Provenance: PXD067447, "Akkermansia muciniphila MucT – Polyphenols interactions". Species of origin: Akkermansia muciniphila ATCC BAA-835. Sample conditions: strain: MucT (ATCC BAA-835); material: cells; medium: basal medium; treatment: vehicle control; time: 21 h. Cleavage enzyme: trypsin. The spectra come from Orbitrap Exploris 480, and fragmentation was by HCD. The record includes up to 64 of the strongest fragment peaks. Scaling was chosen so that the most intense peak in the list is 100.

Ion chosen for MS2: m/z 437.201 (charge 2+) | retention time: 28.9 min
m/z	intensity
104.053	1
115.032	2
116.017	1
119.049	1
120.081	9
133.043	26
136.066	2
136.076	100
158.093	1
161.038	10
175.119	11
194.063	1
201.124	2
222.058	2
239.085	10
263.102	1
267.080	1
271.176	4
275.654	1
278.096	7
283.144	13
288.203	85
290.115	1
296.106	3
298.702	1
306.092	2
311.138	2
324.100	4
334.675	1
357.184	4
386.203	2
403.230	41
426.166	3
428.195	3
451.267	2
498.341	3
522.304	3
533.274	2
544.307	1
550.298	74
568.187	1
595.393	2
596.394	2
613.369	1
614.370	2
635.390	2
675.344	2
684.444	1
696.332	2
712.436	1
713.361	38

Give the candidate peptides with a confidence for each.
GCYFDLR
Assignment confidence: very high
Other possibilities: none

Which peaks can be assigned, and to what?
175.119 [y1] | 288.203 [y2] | 403.230 [y3] | 550.298 [y4] | 275.654 [y4++] | 713.361 [y5] | 357.184 [y5++] | 161.038 [b2] | 324.100 [b3] | 158.093 [y1-NH3] | 271.176 [y2-NH3] | 386.203 [y3-NH3] | 533.274 [y4-NH3] | 696.332 [y5-NH3] | 306.092 [b3-H2O] | 568.187 [b5-H2O] | 133.043 [a2] | 296.106 [a3] | 428.195 [p-H2O++] | 239.085 [CY-CO internal] | 263.102 [FD internal] | 267.080 [CY internal] | 283.144 [YF-CO internal] | 311.138 [YF internal] | 426.166 [YFD internal] | 120.081 [F immonium] | 136.076 [Y immonium]
Another precursor seems to contribute: TERIIVPPIIR, 3+, precursor 436.28. Ions: 498.341 [y4] | 595.393 [y5] | 613.369 [b5] | 712.436 [b6]